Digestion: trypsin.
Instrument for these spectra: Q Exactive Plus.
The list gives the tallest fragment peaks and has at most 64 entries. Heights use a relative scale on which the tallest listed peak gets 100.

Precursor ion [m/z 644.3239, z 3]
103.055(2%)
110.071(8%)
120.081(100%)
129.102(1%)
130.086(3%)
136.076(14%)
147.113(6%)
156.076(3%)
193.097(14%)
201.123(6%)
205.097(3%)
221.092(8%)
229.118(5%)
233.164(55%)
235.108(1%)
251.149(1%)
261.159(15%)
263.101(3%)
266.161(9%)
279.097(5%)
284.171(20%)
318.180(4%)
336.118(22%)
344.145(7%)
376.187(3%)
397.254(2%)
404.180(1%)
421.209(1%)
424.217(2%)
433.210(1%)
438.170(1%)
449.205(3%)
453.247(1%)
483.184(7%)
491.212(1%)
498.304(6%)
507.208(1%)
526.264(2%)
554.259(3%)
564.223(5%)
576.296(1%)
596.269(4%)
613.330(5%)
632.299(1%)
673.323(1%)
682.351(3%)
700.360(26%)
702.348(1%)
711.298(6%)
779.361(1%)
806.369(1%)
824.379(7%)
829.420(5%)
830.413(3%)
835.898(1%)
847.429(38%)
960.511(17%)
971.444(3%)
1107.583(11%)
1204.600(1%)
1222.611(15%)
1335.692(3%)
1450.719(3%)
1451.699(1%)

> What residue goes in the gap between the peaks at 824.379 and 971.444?
Subtraction gives 147.065, which matches the residue mass of phenylalanine (F) (147.068).

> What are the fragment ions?
immonium F 120.081
a2 233.164
y7 847.429
y6 700.360
GYD internal 336.118
y2 284.171
y8 960.511
b2 261.159
y10 1222.611
GY-28 internal 193.097
immonium Y 136.076
y9 1107.583
y2-18 266.161
immonium H 110.071
GY internal 221.092
b7 824.379
DLD internal 344.145
FGYD internal 483.184
y4 498.304
DL-28 internal 201.123
y1 147.113
y5 613.330
DL internal 229.118
y7-18 829.420
YD internal 279.097
b3 318.180
b5 596.269
DF internal 263.101
LDF internal 376.187
FG internal 205.097
b8 971.444
GYDL internal 449.205
y1-17 130.086
y11 1335.692
y12 1450.719
y6-18 682.351
y7^2 424.217
y3 397.254
DLDF internal 491.212
YDLD internal 507.208
y1-18 129.102
FS internal 235.108
y10-18 1204.600
LH internal 251.149
y14^2 835.898
b7-18 806.369

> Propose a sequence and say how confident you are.
LFGYDLDFLFSDTLHK
ID confidence: confident

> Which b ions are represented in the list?
b2, b3, b5, b7 and b8.

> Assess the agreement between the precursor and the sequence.
m/z (calc) = 644.3244; error = -0.7 ppm.

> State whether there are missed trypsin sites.
No, none.

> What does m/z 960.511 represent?
m/z 960.511 is identified as y8, representing the last 8 residues (LFSDTLHK), charge 1+.